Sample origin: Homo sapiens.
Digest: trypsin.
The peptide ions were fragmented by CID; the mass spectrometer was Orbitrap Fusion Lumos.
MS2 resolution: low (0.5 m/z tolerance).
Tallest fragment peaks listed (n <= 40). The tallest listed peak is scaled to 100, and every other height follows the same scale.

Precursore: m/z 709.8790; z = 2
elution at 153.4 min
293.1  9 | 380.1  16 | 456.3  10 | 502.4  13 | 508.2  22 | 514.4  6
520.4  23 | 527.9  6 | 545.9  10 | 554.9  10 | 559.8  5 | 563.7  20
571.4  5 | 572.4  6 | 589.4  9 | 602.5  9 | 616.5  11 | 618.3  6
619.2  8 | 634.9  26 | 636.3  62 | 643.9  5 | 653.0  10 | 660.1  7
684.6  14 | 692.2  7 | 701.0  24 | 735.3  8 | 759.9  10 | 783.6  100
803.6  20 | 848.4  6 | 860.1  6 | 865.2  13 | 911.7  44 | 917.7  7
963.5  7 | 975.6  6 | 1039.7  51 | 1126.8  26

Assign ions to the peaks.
{"293.1": "y2", "380.1": "y3", "456.3": "b2", "508.2": "y4", "571.4": "b3", "618.3": "y5-H2O", "619.2": "y5-NH3", "636.3": "y5", "684.6": "b4", "701.0": "precursor-H2O 2+", "735.3": "y6", "783.6": "b5", "848.4": "y7", "911.7": "b6", "963.5": "y8", "1039.7": "b7", "1126.8": "b8"}

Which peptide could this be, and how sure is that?
(+229.16)-LLDLVQQSC(+57.02)N - 99%